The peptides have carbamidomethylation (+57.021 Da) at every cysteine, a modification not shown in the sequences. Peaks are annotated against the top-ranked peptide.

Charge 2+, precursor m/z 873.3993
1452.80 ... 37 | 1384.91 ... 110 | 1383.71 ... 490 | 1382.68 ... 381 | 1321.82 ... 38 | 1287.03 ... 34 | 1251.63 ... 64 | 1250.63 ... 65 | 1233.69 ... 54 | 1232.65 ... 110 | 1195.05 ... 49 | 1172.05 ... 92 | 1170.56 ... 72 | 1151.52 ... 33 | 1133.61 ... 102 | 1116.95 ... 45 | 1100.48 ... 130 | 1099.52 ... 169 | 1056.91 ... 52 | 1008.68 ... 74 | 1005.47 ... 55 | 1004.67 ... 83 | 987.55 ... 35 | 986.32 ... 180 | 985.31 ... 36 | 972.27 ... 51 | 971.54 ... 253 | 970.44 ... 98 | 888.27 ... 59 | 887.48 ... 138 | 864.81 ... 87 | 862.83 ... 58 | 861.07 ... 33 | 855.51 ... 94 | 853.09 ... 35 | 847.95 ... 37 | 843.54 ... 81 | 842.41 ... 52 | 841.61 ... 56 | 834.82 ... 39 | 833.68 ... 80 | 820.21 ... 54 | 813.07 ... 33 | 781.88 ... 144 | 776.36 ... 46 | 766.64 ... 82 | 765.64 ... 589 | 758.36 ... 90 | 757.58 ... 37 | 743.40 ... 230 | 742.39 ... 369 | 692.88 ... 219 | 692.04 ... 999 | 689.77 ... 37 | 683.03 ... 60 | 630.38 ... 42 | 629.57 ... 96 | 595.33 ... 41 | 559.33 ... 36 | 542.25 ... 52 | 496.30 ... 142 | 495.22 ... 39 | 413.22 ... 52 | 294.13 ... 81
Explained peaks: 294.13: y2 +FK, 496.30: y4 +SD, 595.33: y5 +V, 742.39: y6 +F, 841.61: y7 +V, 970.44: y8 +E, 1099.52: y9 +E, 1170.56: y10 +A, 1382.68: y12 +PD, 692.04: y12(2+), 765.64: y13(2+) +F, 776.36: b7, 1151.52: b10 +EVF, 1250.63: b11 +V, 758.36: b7-H2O, 887.48: b8-H2O, 1133.61: b10-H2O, 1232.65: b11-H2O, 743.40: y6 13C, 1100.48: y9 13C, 1233.69: b11-H2O 13C, 1251.63: b11 13C
Possible peptides: {"ESFPDAEEVFVSDFK": "99%"}
Modifications: none | Elemental formula: C80H112N16O28 | Monoisotopic mass: 1744.7832 Da | Precursor error: +0.5 ppm | Share of listed intensity explained: 55% | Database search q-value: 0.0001 | Protein: XdhC family protein (B2M23_18780, A0AAC9W4S6)

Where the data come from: Organism of origin: Eubacterium limosum. Proteome of Eubacterium limosum grown on gamma-butyrobetaine to identify enzymes for its demethylation. Four biological replicate cultures were analyzed; comparison to lactate-grown cells comes from earlier datasets. Conditions of this sample: strain: ATCC 8486; genome: CP019962.1; material: cells; treatment: gamma-butyrobetaine as growth substrate; dose: 50 mM; medium: defined anaerobic low salt medium. Protein digestion was performed with trypsin. Acquisition was done on Orbitrap Fusion. Fragments were measured at unit resolution, so match them within 0.5 m/z.